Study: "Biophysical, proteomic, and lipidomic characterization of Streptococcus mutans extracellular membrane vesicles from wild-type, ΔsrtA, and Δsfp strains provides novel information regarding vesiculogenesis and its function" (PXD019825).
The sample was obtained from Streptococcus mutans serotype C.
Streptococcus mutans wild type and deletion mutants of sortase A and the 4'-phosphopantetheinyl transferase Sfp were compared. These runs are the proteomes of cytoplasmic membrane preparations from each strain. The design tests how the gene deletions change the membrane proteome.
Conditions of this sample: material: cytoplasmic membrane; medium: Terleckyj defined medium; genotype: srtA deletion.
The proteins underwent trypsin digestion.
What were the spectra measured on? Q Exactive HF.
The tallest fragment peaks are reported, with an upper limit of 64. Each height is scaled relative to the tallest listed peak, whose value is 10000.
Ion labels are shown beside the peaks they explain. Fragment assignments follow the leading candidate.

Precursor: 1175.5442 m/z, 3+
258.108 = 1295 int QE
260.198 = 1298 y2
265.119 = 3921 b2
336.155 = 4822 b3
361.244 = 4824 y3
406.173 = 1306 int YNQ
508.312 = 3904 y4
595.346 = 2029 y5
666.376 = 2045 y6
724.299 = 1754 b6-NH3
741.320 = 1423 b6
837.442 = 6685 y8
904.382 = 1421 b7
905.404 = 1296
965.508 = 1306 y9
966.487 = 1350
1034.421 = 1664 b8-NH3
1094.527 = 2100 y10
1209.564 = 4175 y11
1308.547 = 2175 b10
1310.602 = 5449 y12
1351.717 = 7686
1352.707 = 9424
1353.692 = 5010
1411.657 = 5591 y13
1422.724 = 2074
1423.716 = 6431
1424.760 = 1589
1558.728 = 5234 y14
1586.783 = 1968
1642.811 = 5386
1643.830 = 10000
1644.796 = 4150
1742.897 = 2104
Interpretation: TYAYNQYFQELASQSTAFTTDEQGNASFTIK, confident, 99%
Elemental formula: C157H226N38O55
Precursor mass error: +1.5 ppm
Bonds covered: 17 of 30
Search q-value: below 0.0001
Precursor neutral mass: 3523.611 Da